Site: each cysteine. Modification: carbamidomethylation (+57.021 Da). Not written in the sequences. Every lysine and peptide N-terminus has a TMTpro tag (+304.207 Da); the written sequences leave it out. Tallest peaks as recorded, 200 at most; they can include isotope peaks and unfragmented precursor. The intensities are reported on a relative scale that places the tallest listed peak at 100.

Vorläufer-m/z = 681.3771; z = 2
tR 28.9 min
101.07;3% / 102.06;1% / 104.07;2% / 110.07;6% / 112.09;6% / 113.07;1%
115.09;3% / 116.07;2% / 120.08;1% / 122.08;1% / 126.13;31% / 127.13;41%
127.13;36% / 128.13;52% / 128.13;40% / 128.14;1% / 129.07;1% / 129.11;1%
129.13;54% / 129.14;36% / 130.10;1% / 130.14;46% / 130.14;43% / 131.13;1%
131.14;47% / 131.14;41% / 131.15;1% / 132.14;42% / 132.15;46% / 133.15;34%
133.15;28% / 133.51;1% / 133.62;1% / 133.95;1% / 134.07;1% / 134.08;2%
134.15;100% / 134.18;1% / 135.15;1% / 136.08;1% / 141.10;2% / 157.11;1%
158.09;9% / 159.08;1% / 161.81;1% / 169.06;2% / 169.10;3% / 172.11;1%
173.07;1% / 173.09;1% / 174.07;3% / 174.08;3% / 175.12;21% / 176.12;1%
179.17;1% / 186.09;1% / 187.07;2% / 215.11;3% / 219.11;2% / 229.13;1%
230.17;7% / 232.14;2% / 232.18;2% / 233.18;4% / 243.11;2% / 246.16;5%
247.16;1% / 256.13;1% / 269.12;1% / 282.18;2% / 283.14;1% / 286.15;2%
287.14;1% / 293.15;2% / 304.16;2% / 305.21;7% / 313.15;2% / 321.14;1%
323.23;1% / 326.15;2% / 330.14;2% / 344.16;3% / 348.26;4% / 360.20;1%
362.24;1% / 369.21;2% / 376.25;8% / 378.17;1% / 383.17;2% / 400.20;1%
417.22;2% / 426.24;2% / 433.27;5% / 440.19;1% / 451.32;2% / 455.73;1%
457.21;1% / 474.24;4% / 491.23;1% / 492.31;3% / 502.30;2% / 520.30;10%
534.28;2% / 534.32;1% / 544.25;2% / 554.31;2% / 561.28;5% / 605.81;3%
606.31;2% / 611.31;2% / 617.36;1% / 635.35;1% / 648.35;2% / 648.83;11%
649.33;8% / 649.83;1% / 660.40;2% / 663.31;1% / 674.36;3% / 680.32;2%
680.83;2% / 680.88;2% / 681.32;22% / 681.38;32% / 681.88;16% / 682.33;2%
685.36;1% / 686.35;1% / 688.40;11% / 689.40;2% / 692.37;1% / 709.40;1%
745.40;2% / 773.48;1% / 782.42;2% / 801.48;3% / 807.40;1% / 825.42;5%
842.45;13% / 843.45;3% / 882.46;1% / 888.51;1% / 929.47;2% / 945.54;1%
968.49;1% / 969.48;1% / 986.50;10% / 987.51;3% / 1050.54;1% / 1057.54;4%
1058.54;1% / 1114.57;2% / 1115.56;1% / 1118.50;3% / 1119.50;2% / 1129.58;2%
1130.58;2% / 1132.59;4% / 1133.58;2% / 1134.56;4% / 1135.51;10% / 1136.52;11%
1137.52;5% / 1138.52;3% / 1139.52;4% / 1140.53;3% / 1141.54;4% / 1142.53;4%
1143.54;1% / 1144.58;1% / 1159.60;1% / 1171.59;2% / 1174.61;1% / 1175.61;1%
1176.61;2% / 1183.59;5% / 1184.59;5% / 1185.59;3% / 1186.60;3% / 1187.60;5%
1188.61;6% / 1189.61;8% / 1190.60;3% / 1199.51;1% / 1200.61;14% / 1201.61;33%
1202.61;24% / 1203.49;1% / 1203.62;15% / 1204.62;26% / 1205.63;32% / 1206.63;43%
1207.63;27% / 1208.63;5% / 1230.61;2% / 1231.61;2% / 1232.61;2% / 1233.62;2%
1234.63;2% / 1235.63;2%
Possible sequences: {"AGSPALSGGQGR": 0.99}
PTMs: only the fixed ones; Matched intensity: 64%; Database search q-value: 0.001; Taxon: Homo sapiens; Observed mass: 1360.740 Da; Cleavage: one end was not made by the enzyme
Fragment annotation:
175.12,y1
232.14,y2
360.20,y3
417.22,y4
474.24,y5
561.28,y6
674.36,y7
745.40,y8
842.45,y9
929.47,y10
986.50,y11
376.25,b1
433.27,b2
520.30,b3
617.36,b4
688.40,b5
801.48,b6
888.51,b7
945.54,b8
157.11,y1-H2O
158.09,y1-NH3
215.11,y2-NH3
400.20,y4-NH3
457.21,y5-NH3
544.25,y6-NH3
825.42,y9-NH3
968.49,y11-H2O
969.48,y11-NH3
502.30,b3-H2O
348.26,a1
492.31,a3
660.40,a5
773.48,a6
681.38,prec++
243.11,internal-GGQ
256.13,internal-SPA
282.18,internal-PAL
313.15,internal-GSPA
330.14,internal-SGGQ
369.21,internal-SPAL
426.24,internal-PALSG
101.07,Imm-Q
112.09,Imm-R-NH3
129.11,Imm-R
305.21,cleaved tag
126.13,tag reporter
127.13,tag reporter
127.13,tag reporter
128.13,tag reporter
128.13,tag reporter
128.14,tag reporter
129.13,tag reporter
129.14,tag reporter
130.14,tag reporter
130.14,tag reporter
131.13,tag reporter
131.14,tag reporter
131.14,tag reporter
131.15,tag reporter
132.14,tag reporter
132.15,tag reporter
133.15,tag reporter
133.15,tag reporter
134.15,tag reporter
135.15,tag reporter
176.12,y1 isotope
681.88,prec++ isotope
689.40,b5 isotope
843.45,y9 isotope
987.51,y11 isotope

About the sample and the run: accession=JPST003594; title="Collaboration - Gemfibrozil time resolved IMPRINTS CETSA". The biological material was derived from Homo sapiens. Conditions of this sample: strain: PC3; fraction: 7. Enzyme used for proteolysis: trypsin. Fragment spectra were generated by HCD and measured on Q Exactive.